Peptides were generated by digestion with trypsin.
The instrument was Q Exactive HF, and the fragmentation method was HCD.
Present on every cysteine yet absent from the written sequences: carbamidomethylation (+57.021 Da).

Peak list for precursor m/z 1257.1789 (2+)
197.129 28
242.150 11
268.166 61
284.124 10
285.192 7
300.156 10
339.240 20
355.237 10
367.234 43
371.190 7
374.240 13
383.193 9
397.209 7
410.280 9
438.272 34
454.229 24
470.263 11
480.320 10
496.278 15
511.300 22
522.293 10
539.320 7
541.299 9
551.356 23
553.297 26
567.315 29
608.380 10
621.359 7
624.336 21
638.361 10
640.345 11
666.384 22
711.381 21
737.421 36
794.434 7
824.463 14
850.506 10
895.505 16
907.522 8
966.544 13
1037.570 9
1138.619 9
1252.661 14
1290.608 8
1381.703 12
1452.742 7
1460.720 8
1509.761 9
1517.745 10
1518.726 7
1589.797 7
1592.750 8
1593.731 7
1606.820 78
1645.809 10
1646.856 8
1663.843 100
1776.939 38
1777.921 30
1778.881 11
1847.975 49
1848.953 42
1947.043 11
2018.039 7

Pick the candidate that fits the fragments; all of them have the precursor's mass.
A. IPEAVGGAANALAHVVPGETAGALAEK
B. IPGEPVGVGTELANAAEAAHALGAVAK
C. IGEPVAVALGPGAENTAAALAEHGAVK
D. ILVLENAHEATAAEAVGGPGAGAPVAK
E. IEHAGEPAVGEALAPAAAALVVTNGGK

Selected: C, IGEPVAVALGPGAENTAAALAEHGAVK. Matched b and y ions by option: 3 for A, 3 for B, 27 for C, 1 for D and 0 for E.

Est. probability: 99%
Marked peaks: 374.24 y4, 511.30 y5, 640.35 y6, 711.38 y7, 824.46 y8, 895.51 y9, 966.54 y10, 1037.57 y11, 1138.62 y12, 1252.66 y13, 1381.70 y14, 1452.74 y15, 1509.76 y16, 1606.82 y17, 1663.84 y18, 1776.94 y19, 1847.98 y20, 1947.04 y21, 2018.04 y22, 300.16 b3, 397.21 b4, 496.28 b5, 567.32 b6, 666.38 b7, 737.42 b8, 850.51 b9, 907.52 b10, 1589.80 y17-NH3, 1645.81 y18-H2O, 539.32 a6, 197.13 internal-PV, 242.15 internal-AVA, 268.17 internal-PVA, 284.12 internal-GEP, 355.24 internal-AVAL, 367.23 internal-PVAV, 383.19 internal-GEPV, 438.27 internal-PVAVA, 551.36 internal-PVAVAL